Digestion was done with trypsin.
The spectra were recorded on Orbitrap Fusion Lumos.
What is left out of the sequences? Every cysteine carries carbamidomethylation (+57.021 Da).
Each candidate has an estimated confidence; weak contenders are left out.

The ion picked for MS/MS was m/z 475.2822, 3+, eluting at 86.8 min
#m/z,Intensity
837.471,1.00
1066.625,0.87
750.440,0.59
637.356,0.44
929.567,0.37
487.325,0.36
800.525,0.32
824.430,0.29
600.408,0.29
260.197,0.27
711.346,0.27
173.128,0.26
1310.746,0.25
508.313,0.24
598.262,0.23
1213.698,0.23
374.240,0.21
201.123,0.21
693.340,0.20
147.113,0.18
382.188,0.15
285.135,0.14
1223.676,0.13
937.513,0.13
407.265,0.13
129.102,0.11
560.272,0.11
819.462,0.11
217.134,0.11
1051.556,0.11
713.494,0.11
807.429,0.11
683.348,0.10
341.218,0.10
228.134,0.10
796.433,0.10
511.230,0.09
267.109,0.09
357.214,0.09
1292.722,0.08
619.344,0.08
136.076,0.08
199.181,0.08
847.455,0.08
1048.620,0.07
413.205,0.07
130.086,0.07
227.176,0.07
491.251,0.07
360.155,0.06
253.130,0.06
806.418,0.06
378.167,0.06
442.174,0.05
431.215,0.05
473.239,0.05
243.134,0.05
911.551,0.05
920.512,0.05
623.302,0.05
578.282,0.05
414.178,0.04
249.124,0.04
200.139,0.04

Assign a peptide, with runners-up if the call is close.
{"LPFHESLLLNLK": 0.99}

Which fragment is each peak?
147.113 = y1 | 260.197 = y2 | 374.240 = y3 | 487.325 = y4 | 600.408 = y5 | 713.494 = y6 | 800.525 = y7 | 929.567 = y8 | 1066.625 = y9 | 1213.698 = y10 | 1310.746 = y11 | 711.346 = b6 | 824.430 = b7 | 937.513 = b8 | 129.102 = y1-H2O | 130.086 = y1-NH3 | 357.214 = y3-NH3 | 911.551 = y8-H2O | 1048.620 = y9-H2O | 693.340 = b6-H2O | 806.418 = b7-H2O | 683.348 = a6 | 796.433 = a7 | 199.181 = LL-CO internal | 200.139 = LN-CO internal | 227.176 = LL internal | 228.134 = LN internal | 267.109 = HE internal | 285.135 = FH internal | 341.218 = LLN internal | 382.188 = PFH internal | 414.178 = FHE internal | 511.230 = PFHE internal | 598.262 = PFHES internal
Probably co-isolated: LSIETFLK (2+, m/z 475.78): 201.123 = b2 | 407.265 = y3 | 508.313 = y4 | 637.356 = y5 | 750.440 = y6 | 837.471 = y7